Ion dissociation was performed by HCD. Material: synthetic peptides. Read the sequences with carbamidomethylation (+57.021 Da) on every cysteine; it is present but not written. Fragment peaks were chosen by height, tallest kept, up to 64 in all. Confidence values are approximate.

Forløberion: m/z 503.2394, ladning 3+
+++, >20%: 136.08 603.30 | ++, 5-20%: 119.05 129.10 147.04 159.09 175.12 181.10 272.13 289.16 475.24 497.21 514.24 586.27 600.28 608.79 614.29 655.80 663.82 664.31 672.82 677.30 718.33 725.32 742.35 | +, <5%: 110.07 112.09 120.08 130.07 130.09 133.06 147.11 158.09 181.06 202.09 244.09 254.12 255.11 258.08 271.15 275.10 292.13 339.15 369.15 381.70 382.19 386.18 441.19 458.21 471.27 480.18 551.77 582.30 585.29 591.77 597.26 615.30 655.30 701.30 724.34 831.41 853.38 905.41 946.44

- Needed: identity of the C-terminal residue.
  R (arginine).

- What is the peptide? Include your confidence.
  YQNRDIDQWNR [very strong, 99%]

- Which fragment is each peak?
    175.12 y(1)
  289.16 y(2)
  475.24 y(3)
  603.30 y(4)
  718.33 y(5)
  831.41 y(6)
  946.44 y(7)
  551.77 y(8)++
  608.79 y(9)++
  672.82 y(10)++
  292.13 b(2)
  677.30 b(5)
  339.15 b(5)++
  905.41 b(7)
  158.09 y(1)-NH3
  271.15 y(2)-H2O
  272.13 y(2)-NH3
  458.21 y(3)-NH3
  585.29 y(4)-H2O
  586.27 y(4)-NH3
  701.30 y(5)-NH3
  600.28 y(9)-NH3++
  663.82 y(10)-H2O++
  664.31 y(10)-NH3++
  275.10 b(2)-NH3
  244.09 internal-DQ
  386.18 internal-NRD
  514.24 internal-QNRD
  112.09 immonium R-NH3
  136.08 immonium Y
  159.09 immonium W

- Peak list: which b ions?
  b2, b5 and b7.

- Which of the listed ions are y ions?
  y1, y2, y3, y4, y5, y6, y7, y8, y9 and y10.

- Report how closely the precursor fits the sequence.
  The theoretical value, m/z 503.2394, yields a relative error of 0.0 ppm.

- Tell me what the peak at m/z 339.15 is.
  You are looking at b(5)++ at m/z 339.15, which corresponds to the first 5 residues (YQNRD), charge 2+.